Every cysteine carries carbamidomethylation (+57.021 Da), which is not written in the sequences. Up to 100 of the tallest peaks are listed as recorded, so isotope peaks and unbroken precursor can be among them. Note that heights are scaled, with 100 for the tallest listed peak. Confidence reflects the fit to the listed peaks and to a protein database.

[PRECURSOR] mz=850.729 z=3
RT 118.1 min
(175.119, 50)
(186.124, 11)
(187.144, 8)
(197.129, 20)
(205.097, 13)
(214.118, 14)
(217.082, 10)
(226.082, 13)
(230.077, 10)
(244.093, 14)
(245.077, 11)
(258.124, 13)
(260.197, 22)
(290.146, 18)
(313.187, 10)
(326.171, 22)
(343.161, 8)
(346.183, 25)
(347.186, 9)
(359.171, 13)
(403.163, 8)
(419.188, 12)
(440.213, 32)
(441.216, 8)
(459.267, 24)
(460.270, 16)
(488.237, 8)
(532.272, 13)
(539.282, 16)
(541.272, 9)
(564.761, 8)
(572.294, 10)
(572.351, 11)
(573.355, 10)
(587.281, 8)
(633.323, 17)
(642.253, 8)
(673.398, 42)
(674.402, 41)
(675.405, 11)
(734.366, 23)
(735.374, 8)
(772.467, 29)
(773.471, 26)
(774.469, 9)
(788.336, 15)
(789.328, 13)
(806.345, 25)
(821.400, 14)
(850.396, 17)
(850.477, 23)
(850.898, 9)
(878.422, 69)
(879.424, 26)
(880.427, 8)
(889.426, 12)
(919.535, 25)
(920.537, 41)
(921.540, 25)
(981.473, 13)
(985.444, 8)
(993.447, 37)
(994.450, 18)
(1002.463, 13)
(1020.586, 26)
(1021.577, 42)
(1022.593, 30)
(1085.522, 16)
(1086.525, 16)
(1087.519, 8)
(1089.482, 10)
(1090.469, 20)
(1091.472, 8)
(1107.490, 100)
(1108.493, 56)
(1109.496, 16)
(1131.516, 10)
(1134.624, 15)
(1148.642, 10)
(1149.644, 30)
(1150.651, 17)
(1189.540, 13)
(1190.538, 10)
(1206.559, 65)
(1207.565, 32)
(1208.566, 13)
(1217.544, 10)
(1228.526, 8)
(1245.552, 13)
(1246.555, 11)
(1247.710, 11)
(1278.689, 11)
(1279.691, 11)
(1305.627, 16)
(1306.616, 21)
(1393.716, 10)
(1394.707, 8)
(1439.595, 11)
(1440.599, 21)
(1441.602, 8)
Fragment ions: y(1) +R = 175.12; y(2) +D = 290.15; y(3) +E = 419.19; y(4) +L = 532.27; y(5) +T = 633.32; y(6) +T = 734.37; y(7) +S = 821.40; y(8) +G = 878.42; y(9) +D = 993.45; y(10) +N = 1107.49; y(11) +V = 1206.56; y(12) +V = 1305.63; b(2) +WA = 258.12; b(3) +T = 359.17; b(7) = 806.35; b(9) +PV = 1002.46; b(10) +E = 1131.52; b(11) +N = 1245.55; y(10)-H2O = 1089.48; y(10)-NH3 = 1090.47; y(11)-NH3 = 1189.54; b(6)-NH3 = 642.25; b(7)-H2O = 788.34; b(9)-NH3 = 985.44; b(11)-NH3 = 1228.53; internal-NV-CO = 186.12; internal-PV = 197.13; internal-NV = 214.12; internal-ED-CO = 217.08; internal-EN-H2O = 226.08; internal-ND = 230.08; internal-EN = 244.09; internal-ED = 245.08; internal-NVV = 313.19; internal-PVE = 326.17; internal-VEN = 343.16; internal-PVEN = 440.21; internal-PVENV = 539.28; internal-PVEN M+1 = 441.22; y(6) M+1 = 735.37; y(8) M+1 = 879.42; y(8) M+2 = 880.43; y(9) M+1 = 994.45; y(10)-NH3 M+1 = 1091.47; y(10) M+1 = 1108.49; y(10) M+2 = 1109.50; y(11)-NH3 M+1 = 1190.54; y(11) M+1 = 1207.57; y(11) M+2 = 1208.57; b(11) M+1 = 1246.56
Suggested sequence: WATANDFPVENVVNDGSTTLEDR
Reliability: very strong
Runners-up: nothing close
Monoisotopic mass: 2549.1670 Da
Bond coverage: 17 of 22
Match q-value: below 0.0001
Order not shown by the fragments: W1-A2, A4-F7, P8-V9
Probable co-eluting peptide: FGTDEQTFVTILGNR, 2+, precursor 849.43. Ions: b(2) = 205.10; y(3) = 346.18; y(4) = 459.27; y(5) = 572.35; y(6) = 673.40; y(7) = 772.47; y(8) = 919.54; y(9) = 1020.59; y(10) = 1148.64

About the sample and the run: The biological source of the sample is Dicentrarchus labrax. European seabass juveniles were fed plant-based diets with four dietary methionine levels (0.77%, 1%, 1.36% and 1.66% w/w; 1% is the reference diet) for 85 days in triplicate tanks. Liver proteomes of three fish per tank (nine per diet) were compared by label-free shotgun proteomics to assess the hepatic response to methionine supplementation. Experimental condition: material: liver; time: 85 days of feeding. Protease: trypsin. Instrument used: Q Exactive.